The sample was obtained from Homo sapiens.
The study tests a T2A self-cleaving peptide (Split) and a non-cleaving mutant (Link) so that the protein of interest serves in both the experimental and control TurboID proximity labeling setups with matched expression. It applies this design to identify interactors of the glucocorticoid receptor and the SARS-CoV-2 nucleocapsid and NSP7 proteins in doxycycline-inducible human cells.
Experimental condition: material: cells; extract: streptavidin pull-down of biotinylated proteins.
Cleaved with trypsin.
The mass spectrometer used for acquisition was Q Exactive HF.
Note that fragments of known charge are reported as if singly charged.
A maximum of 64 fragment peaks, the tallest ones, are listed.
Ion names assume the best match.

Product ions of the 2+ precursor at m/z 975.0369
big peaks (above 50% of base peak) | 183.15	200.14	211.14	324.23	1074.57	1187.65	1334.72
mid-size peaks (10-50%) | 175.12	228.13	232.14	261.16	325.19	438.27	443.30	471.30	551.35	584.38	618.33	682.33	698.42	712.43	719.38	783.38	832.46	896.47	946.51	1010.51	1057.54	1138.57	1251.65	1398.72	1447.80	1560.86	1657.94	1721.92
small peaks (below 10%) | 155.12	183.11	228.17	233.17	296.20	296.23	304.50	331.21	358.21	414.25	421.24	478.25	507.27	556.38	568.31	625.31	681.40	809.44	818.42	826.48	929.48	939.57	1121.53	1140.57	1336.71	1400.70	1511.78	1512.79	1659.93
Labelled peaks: y1 at 175.12, y2 at 232.14, y3 at 331.21, y4 at 478.25, y5 at 625.31, y6 at 682.33, y7 at 783.38, y8 at 896.47, y9 at 1010.51, y10 at 1138.57, y11 at 1251.65, y12 at 1398.72, y15 at 1721.92, b2 at 228.13, b3 at 325.19, b4 at 438.27, b5 at 551.35, b6 at 698.42, b8 at 939.57, y4-CH4SO at 414.25, y6-CH4SO at 618.33, y7-CH4SO at 719.38, y8-CH4SO at 832.46, y9-CH4SO at 946.51, y10-CH4SO at 1074.57, y10-NH3 at 1121.53, y11-CH4SO at 1187.65, y12-CH4SO at 1334.72, y13-CH4SO at 1447.80, y15-CH4SO at 1657.94, b4-NH3 at 421.24, b6-NH3 at 681.40, a2 at 200.14, int(IPL) at 324.23, int(PLLF) at 471.30
Peptide: NIPLLFLQNITGFM[+15.9949]VGR - 99%
Chemical formula: C90H145N23O23S | Calculated mass: 1948.0604 Da | Share of listed intensity explained: 72% | Bond coverage: 15 of 16 | From protein: Methylcrotonoyl-CoA carboxylase beta chain, mitochondrial (MCCC2, Q9HCC0) | Position in protein: 395-411 | Protein's organism: Homo sapiens | Neutral mass: 1948.059 Da